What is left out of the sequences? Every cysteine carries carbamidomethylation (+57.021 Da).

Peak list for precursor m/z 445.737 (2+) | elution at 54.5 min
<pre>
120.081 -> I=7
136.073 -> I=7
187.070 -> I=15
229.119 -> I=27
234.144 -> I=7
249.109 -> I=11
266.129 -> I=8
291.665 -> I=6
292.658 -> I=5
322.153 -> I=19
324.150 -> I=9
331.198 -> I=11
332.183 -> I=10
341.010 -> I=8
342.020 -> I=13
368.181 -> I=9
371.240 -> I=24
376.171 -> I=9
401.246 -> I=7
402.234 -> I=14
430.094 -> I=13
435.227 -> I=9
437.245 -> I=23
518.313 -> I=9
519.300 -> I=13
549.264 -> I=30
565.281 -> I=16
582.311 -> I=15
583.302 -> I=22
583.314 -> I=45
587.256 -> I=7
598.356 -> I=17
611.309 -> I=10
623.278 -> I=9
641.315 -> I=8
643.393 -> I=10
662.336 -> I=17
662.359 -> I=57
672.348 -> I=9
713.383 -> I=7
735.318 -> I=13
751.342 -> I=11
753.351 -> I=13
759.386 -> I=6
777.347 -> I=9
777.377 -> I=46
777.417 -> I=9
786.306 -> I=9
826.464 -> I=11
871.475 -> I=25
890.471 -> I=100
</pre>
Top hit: LDLM(+15.99)APSK
Confidence in the match: confident, 99%
Alternatives: none close
Modified residues: oxidation on M4; Elemental formula: C38H67N9O13S; Calculated mass: 889.4579 Da; Intensity explained: 27%; Bonds covered: 6 of 7; From protein: IST1 homolog (D915_006997, A0A4E0RWL4); Protein's organism: Fasciola hepatica; Order not fixed by the main ion series: S7-K8
Fragment assignments: y2 (234.14), y3 (331.20), y4 (402.23), y5 (549.26), y6 (662.36), y7 (777.38), b2 (229.12), y5-H2O++ (266.13), y6-CH4SO (598.36), y7-CH4SO (713.38)

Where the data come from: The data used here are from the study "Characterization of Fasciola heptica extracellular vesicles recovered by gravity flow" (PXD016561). Species: Fasciola hepatica. Sample details: material: extracellular vesicles from excretory-secretory products; time: adult stage, 5 h culture; extract: gravity flow dialysis isolation. The protein sample was treated with trypsin for digestion.